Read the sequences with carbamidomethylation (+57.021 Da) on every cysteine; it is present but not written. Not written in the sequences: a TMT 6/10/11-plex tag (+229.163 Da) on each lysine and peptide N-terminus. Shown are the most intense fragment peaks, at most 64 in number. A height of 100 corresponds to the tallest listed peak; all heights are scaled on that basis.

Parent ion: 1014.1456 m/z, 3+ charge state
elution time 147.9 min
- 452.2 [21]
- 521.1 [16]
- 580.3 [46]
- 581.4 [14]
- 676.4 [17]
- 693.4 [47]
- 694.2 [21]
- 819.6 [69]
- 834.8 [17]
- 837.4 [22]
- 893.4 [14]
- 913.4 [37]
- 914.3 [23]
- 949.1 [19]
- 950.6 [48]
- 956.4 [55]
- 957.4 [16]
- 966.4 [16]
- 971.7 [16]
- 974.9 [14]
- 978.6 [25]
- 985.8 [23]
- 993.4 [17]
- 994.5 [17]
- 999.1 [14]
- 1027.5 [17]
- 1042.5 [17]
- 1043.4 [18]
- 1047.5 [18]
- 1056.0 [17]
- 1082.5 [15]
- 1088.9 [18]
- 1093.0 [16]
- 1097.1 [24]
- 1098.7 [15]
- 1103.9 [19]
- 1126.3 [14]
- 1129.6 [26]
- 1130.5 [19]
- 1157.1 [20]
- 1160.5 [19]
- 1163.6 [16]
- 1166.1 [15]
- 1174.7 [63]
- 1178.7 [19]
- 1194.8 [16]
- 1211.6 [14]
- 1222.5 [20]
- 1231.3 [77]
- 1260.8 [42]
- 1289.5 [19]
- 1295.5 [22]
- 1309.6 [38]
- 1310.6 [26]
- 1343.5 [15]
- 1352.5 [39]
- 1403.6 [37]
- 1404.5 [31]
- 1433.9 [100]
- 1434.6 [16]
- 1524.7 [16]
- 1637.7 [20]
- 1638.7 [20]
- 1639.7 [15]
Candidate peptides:
1) FLSVCNPDFSQINCSEGYIQNYR (0.99)
PTMs: only the fixed ones; Theoretical neutral mass: 3039.4058 Da; Precursor error: +3.0 ppm; Protein match: Phospholipid phosphatase 3 (PLPP3, O14495); Protein positions: 158-180; Cleavage: one end was not made by the enzyme; Order taken from the database: F1-V4, C5-N6, D8-F9, S10-Q11
What each peak is: y3 = 452.2; y4 = 580.3; y4 isotope = 581.4; b4 = 676.4; y5 = 693.4; y5 isotope = 694.2; b12^2+ = 819.6; y7 = 913.4; y7 isotope = 914.3; b6 = 950.6; b14^2+ = 956.4; y8 = 1042.5; b7 = 1047.5; b17^2+ = 1093.0; y9 = 1129.6; y9 isotope = 1130.5; b18^2+ = 1174.7; b19^2+ = 1231.3; y10 = 1289.5; b9 = 1309.6; b9 isotope = 1310.6; b21^2+ = 1352.5; y11 = 1403.6; y11 isotope = 1404.5; b22^2+ = 1433.9; b11 = 1524.7; b12 = 1637.7; b12 isotope = 1638.7

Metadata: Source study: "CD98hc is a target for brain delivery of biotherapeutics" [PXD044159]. The origin of the sample is Homo sapiens. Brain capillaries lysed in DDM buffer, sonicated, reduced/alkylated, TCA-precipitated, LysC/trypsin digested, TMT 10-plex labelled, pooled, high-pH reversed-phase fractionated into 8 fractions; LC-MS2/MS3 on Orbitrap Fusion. The protease here was trypsin. These are CID spectra acquired on Orbitrap Fusion. Fragment masses are of low resolution, good to about 0.5 m/z.